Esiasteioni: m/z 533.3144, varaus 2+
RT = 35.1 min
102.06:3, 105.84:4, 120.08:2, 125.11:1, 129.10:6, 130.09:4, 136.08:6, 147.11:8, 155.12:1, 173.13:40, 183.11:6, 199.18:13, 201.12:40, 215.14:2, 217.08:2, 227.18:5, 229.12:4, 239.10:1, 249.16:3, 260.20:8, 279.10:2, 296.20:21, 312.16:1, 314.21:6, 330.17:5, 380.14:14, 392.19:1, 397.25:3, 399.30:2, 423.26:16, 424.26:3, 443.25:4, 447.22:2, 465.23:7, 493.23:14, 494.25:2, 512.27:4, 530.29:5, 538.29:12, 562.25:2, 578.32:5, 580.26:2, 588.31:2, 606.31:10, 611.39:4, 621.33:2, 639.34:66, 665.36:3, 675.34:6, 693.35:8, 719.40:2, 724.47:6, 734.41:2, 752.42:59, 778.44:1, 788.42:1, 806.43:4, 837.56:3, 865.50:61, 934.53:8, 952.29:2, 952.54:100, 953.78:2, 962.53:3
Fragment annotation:
952.54 y8
639.34 y5
865.50 y7
752.42 y6
201.12 b2
173.13 a2
296.20 b3-18
423.26 y3
380.14 int(TDY)
493.23 int(ITDY)
199.18 int(LI-28)
538.29 y4
260.20 y2
147.11 y1
934.53 y8-18
314.21 b3
129.10 y1-18
136.08 immonium Y
183.11 b2-18
330.17 int(ITD)
227.18 int(LI)
130.09 y1-17
806.43 b7
443.25 int(LITD)
217.08 int(TD)
734.41 y6-18
279.10 int(DY)
215.14 int(IT)
621.33 y5-18
312.16 int(ITD-18)
788.42 b7-18
Putative peptide: ISLITDYIK
How sure: 0.99
Also possible: none found
Elemental formula: C50H84N10O15; Precursor error: +2.3 ppm; Protein: Mechanosensing system component YbdG (Celly_2827, F0RBJ4); Taxon: Cellulophaga lytica

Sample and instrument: The study's record names Cellulophaga lytica and Pseudosulfitobacter pseudonitzschiae. Conditions of this sample: material: cells from agar colonies; medium: RMAR agar (1.2% agar). Enzyme used for proteolysis: trypsin. Instrument used: Orbitrap Exploris 480. Fragmentation used: HCD.